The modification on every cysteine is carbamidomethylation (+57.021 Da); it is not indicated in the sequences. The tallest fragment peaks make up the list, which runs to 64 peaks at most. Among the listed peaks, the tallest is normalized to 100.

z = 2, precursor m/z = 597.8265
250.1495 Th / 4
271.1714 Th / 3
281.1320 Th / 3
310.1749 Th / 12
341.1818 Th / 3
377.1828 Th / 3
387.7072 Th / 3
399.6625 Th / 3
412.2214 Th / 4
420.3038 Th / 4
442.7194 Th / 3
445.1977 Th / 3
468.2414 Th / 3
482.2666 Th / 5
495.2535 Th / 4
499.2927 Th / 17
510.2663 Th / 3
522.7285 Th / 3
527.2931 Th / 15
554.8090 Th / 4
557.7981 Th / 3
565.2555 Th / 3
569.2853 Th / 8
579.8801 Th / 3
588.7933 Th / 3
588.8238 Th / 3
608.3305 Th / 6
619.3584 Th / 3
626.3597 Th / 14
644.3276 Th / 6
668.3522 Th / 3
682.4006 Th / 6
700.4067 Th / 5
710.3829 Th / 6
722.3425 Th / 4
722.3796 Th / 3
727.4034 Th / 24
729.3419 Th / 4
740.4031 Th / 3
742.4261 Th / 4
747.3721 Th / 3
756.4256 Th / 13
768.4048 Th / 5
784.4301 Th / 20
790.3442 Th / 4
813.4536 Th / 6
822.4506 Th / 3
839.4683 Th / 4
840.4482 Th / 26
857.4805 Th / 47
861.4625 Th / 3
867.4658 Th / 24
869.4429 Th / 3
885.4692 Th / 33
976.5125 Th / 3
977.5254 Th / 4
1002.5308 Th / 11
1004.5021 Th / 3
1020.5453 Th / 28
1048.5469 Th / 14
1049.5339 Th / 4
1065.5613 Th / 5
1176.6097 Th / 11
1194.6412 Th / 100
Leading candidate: RLQEVTGTYK - 0.99
PTMs: none | Theoretical neutral mass: 1193.6404 Da | Error: -1.7 ppm | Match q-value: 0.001 | Measured neutral mass: 1193.638 Da | Residues the ladder does not order: R1-E4
Fragment assignments:
  310.17 y2
  468.24 y4
  569.29 y5
  668.35 y6
  527.29 b4
  626.36 b5
  727.40 b6
  784.43 b7
  885.47 b8
  1048.55 b9
  1020.55 y9-H2O
  510.27 b4-NH3
  710.38 b6-NH3
  867.47 b8-H2O
  499.29 a4
  857.48 a8
  588.82 precursor-H2O^2
  1194.64 precursor

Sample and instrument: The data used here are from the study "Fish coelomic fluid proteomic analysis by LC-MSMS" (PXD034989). The sample was digested using trypsin. Instrument of acquisition: timsTOF Pro.